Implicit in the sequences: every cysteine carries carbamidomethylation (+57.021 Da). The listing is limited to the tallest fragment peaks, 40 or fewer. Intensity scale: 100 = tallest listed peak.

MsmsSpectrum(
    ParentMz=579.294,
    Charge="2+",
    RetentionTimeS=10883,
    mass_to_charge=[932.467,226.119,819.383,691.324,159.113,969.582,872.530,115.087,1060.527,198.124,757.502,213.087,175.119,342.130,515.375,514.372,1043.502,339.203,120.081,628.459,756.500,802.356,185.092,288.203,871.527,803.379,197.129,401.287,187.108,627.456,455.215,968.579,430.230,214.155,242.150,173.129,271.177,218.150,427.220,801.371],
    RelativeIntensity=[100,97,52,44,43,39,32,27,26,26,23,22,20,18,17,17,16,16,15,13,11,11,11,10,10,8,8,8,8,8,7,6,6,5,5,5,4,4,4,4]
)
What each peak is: 175.119: y1; 198.124: a2; 214.155: int QL-CO; 226.119: b2; 242.150: int QL; 339.203: b3; 691.324: y6; 802.356: y7-NH3; 819.383: y7; 932.467: y8; 1043.502: y9-NH3; 1060.527: y9
Top hit: PQLQQ[Deamidated]CLGGR
ID confidence: high
Runners-up: none
Modifications: deamidation on Q5
Bond coverage: 5 of 9
Source protein: Cadherin-like and PC-esterase domain-containing protein 1 (CPED1, A4D0V7)
Organism: Homo sapiens
Observed mass: 1156.573 Da
Order not fixed by the main ion series: Q5-G9

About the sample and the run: Taxon: Homo sapiens. Recorded for this sample: strain: HEK293T; material: cells; method: Q Exactive, data-dependent MS/MS. Protease for the digest: trypsin. Fragmentation technique: HCD.